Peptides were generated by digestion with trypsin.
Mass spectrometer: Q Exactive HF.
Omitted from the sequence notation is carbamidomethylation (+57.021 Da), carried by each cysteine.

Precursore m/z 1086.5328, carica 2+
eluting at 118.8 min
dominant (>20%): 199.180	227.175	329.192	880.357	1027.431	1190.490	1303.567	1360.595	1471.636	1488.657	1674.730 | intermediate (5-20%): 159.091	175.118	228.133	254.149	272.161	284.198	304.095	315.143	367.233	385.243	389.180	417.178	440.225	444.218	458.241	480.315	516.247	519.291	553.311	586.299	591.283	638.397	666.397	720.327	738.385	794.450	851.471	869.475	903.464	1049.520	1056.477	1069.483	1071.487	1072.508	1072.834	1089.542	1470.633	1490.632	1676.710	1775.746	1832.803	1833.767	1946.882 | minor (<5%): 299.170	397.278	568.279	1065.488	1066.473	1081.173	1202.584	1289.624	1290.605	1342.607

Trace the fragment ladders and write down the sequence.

Neutral precursor mass: 2171.051 Da, from m/z 1086.5328 at charge 2+.

The y-ion series, read from the C-terminus, with a start of 19.018 (water plus a proton):
y1 175.118: +156.100 = R
y3 329.192: +154.074 = a gap that could be G + P
y4 444.218: +115.026 = D
y5 591.283: +147.065 = F
y6 720.327: +129.044 = E
y7 880.357: +160.030 = C(+57.02)
y8 1027.431: +147.074 = F
y9 1190.490: +163.059 = Y
y10 1303.567: +113.077 = L/I
y11 1360.595: +57.028 = G
y12 1488.657: +128.062 = Q
y13 1674.730: +186.073 = W
y15 1832.803: +158.073 = a gap that could be A + S, or G + T
Interval from the last y ion to the full peptide (MH+): 339.26 = an unread stretch

b ions: N-terminus first, starting mass one proton (1.007):
b2 227.175: +226.168 = a gap consistent with L/I + L/I
b4 397.278: +170.103 = a gap that could be A + V, or G + L/I
b? 869.475: +472.197 = an unread stretch

Between the cleavages of b 227.175 and y 1832.803, by the precursor mass: 113.09 = L/I
Between the cleavages of b 397.278 and y 1832.803, by the precursor mass: 57.02 = G
Between the cleavages of b 397.278 and y 1674.730, by the precursor mass: 101.06 = T

From these steps alone: {226.168}LGTWQGLYFCEFD{154.074}R. L = Leu or Ile.

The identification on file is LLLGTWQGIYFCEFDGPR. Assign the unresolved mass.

LL accounts for the 226.168 gap (calc. 226.168).
GP accounts for the 154.074 gap (calc. 154.074).
The whole peptide comes to 2171.051 Da, against 2171.051 measured.

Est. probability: 99%
Interpreted peaks: y1 +R = 175.118, y3 +GP = 329.192, y4 +D = 444.218, y5 +F = 591.283, y6 +E = 720.327, y7 +C = 880.357, y8 +F = 1027.431, y9 +Y = 1190.490, y10 +I = 1303.567, y11 +G = 1360.595, y12 +Q = 1488.657, y13 +W = 1674.730, y15 +GT = 1832.803, b2 +LL = 227.175, b4 +LG = 397.278, b8 = 869.475, y12-H2O = 1470.633, y12-NH3 = 1471.636, b5-H2O = 480.315, b6-H2O = 666.397, b7-H2O = 794.450, b8-H2O = 851.471, a2 = 199.180, int. LGT-H2O = 254.149, int. LGT = 272.161, int. LLG = 284.198, int. QGI = 299.170, int. WQ = 315.143, int. LLGT = 385.243, int. FDGP = 417.178, int. LGTW = 458.241, imm W = 159.091